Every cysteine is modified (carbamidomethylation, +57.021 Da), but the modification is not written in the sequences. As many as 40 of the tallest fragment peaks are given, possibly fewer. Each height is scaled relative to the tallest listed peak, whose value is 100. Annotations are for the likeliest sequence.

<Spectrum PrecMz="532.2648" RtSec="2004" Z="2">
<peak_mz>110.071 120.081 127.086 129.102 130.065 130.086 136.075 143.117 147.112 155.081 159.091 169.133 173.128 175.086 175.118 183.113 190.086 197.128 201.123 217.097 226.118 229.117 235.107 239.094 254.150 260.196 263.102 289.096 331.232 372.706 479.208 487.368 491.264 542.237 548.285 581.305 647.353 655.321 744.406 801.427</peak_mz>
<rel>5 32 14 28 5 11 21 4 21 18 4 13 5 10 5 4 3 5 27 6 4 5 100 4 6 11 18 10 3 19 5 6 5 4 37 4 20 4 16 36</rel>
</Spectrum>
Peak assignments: 147.112 is y(1) +K, 260.196 is y(2) +L, 331.232 is y(3) +A, 491.264 is y(4) +C, 548.285 is y(5) +G, 647.353 is y(6) +V, 744.406 is y(7) +P, 372.706 is y(7)++, 801.427 is y(8) +G, 263.102 is b(2) +DF, 129.102 is y(1)-H2O, 130.086 is y(1)-NH3, 235.107 is a(2), 127.086 is GP-CO internal, 155.081 is GP internal, 169.133 is PV-CO internal, 197.128 is PV internal, 254.150 is GPV internal, 289.096 is GCA internal, 120.081 is immonium F
Assignment: DFGPVGCALK (prob. 99%)
Chemical formula: C47H74N12O14S | Calculated monoisotopic mass: 1062.5168 Da | Mass error: -1.7 ppm | Matched intensity: 76% | Bonds covered: 8 of 9 | Residues whose order the peaks leave open: D1-F2

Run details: Sample: Homo sapiens. Experimental condition: run type: fraction series; strain: MHCC97H; material: cells; health: hepatocellular carcinoma; method: Q Exactive, data-dependent LC-MS/MS. The technique used to fragment the peptides was HCD.